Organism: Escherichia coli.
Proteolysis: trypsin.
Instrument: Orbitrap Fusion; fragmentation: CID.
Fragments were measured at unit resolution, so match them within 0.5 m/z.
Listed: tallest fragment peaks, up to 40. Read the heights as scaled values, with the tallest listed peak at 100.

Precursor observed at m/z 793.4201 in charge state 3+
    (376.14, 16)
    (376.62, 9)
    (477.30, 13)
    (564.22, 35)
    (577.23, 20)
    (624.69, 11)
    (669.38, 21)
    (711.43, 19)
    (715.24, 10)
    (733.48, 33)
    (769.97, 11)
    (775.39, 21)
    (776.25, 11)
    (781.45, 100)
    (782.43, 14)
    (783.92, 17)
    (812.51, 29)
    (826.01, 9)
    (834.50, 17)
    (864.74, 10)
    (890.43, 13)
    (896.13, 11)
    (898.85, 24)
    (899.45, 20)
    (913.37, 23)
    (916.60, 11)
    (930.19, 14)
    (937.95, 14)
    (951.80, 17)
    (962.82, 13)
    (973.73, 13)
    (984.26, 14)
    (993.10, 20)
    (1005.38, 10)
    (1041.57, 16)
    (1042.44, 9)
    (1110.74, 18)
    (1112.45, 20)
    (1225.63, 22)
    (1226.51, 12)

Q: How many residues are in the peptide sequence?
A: It has 19 residues.

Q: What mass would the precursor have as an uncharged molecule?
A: Multiplying (m/z − 1.00728) by 3 gives a neutral mass of 2377.238 Da.

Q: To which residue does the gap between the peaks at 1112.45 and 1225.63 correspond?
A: The step is 113.18; leucine or isoleucine (L/I) has residue mass 113.08 and matches it.

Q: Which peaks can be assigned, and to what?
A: 376.14 is y1; 477.30 is y2; 564.22 is y3; 669.38 is y10++; 711.43 is y4; 733.48 is y11++; 783.92 is b14++; 812.51 is y5; 834.50 is b15++; 913.37 is b8; 951.80 is b17++; 993.10 is b18-H2O++; 1041.57 is b9; 1042.44 is b9 13C; 1112.45 is b10; 1225.63 is b11; 1226.51 is b11 13C

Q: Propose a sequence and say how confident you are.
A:
1. AEQLEENVQALNNLTFSTK(+229.16) (0.99)